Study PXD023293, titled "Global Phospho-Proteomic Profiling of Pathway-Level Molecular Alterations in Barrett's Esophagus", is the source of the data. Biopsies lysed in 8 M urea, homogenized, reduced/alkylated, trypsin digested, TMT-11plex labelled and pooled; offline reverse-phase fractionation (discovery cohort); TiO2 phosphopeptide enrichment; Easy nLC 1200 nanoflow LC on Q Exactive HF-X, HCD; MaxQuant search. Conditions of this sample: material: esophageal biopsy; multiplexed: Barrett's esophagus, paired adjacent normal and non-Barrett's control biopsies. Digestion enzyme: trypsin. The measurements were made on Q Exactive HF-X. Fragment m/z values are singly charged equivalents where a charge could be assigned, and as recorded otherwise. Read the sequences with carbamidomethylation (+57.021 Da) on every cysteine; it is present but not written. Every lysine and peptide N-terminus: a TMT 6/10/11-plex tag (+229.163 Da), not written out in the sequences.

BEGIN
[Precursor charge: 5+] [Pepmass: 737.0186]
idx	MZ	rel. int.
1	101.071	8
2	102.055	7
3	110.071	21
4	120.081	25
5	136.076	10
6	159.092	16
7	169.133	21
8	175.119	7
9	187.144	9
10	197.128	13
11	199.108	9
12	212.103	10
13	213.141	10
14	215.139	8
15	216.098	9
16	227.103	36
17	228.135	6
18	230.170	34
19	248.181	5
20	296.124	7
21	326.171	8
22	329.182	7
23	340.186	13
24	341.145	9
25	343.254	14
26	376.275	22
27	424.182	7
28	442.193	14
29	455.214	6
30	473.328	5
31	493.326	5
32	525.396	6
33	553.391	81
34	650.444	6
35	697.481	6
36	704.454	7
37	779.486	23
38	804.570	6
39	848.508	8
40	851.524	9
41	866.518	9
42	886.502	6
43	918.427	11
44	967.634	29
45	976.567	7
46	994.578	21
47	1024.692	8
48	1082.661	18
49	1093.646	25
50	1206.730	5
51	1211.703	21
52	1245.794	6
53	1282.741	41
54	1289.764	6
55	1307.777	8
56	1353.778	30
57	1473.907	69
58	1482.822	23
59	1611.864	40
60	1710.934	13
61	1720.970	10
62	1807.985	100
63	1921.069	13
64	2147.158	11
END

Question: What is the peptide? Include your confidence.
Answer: LPIPESQVITINPELPVEEAAEDYAKK, 99%

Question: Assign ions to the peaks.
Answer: 101.071 [immonium Q]; 102.055 [immonium E]; 136.076 [immonium Y]; 169.133 [internal-PV-28]; 187.144 [internal-IT-28]; 197.128 [internal-PV]; 199.108 [internal-PE-28]; 212.103 [internal-NP]; 215.139 [internal-IT]; 216.098 [internal-SQ]; 227.103 [internal-PE]; 228.135 [internal-QV]; 230.170 [whole tag]; 326.171 [internal-PVE]; 329.182 [internal-TIN]; 340.186 [internal-IPE]; 341.145 [internal-NPE]; 343.254 [b1]; 376.275 [y1]; 442.193 [internal-PESQ]; 455.214 [internal-PVEE]; 525.396 [a3]; 553.391 [b3]; 650.444 [b4]; 779.486 [b5]; 804.570 [y3]; 848.508 [b6-18]; 866.518 [b6]; 967.634 [y4]; 976.567 [b7-18]; 994.578 [b7]; 1082.661 [y5]; 1093.646 [b8]; 1206.730 [b9]; 1211.703 [y6]; 1282.741 [y7]; 1289.764 [b10-18]; 1307.777 [b10]; 1353.778 [y8]; 1482.822 [y9]; 1611.864 [y10]; 1710.934 [y11]; 1807.985 [y12]; 1921.069 [y13]; 2147.158 [y15]

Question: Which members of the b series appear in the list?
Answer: b1, b3, b4, b5, b6, b7, b8, b9 and b10.

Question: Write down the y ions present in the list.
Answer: y1, y3, y4, y5, y6, y7, y8, y9, y10, y11, y12, y13 and y15.